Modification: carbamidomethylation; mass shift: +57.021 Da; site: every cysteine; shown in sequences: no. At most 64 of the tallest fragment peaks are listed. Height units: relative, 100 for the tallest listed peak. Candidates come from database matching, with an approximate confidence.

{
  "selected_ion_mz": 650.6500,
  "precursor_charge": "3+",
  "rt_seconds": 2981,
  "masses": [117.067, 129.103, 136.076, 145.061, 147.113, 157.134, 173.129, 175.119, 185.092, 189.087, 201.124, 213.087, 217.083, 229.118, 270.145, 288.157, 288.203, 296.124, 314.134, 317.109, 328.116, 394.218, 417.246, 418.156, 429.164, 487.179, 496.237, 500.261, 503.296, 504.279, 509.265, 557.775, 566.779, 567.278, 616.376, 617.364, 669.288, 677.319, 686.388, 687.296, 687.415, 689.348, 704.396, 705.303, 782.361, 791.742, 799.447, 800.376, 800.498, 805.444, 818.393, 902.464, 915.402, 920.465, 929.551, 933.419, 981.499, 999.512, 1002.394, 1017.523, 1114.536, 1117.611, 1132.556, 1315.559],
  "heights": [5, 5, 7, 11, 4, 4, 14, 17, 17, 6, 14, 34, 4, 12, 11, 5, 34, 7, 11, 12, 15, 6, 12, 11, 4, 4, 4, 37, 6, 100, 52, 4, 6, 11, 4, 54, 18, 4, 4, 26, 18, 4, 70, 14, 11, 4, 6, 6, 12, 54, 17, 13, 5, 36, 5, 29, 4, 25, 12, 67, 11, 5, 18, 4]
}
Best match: GSGDTSSLIDPDTSLSELR
Assignment confidence: high
Matched intensity: 86%
Order not fixed by the main ion series: G1-S2, G3-D4, S6-L8
Fragment annotation:
117.067: a2
145.061: b2
173.129: internal SL-28
175.119: y1
185.092: internal DP-28
189.087: internal TS
201.124: internal SL
213.087: internal DP
217.083: internal DT
229.118: internal ID
270.145: internal SSL-18
288.157: internal SSL
288.203: y2
296.124: internal PDT-18
314.134: internal PDT
317.109: b4
328.116: internal DPD
394.218: y7-18^2+
417.246: y3
418.156: b5
429.164: internal DPDT
487.179: b6-18
500.261: y9-18^2+
504.279: y4
509.265: y9^2+
557.775: y10-18^2+
566.779: y10^2+
617.364: y5
686.388: y6-18
687.296: b8-18
704.396: y6
705.303: b8
800.376: b9-18
805.444: y7
818.393: b9
902.464: y8-18
915.402: b10-18
920.465: y8
933.419: b10
999.512: y9-18
1017.523: y9
1114.536: y10-18
1132.556: y10
1315.559: b14-18

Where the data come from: The sample was sourced from Homo sapiens. Protease: trypsin. The data were collected using HCD fragmentation.